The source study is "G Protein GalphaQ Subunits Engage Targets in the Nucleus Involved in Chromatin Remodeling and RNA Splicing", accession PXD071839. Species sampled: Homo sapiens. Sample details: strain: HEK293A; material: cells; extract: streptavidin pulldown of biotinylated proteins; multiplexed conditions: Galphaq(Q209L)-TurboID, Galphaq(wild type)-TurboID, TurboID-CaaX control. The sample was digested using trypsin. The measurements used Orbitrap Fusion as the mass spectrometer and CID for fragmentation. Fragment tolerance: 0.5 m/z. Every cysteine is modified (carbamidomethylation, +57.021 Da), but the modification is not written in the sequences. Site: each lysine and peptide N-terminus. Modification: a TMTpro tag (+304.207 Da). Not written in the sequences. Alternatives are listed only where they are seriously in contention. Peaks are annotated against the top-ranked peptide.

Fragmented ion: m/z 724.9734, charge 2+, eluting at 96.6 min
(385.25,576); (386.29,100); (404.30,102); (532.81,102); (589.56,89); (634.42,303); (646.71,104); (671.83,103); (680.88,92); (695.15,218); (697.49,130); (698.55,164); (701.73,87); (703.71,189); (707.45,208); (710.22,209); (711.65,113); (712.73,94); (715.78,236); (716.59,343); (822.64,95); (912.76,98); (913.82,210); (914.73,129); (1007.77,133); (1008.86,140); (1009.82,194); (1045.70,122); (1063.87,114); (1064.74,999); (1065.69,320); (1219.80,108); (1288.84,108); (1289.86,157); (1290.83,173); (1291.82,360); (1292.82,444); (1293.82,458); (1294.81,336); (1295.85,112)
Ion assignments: 1064.74: b4+ | 385.25: y3+ | 1065.69: b4+ isotope | 1045.70: y6+ | 404.30: b1+ | 386.29: y3+ isotope | 589.56: b5++
Best hit: VLKDLPR
P(correct): 0.75
Precursor neutral mass: 1447.932 Da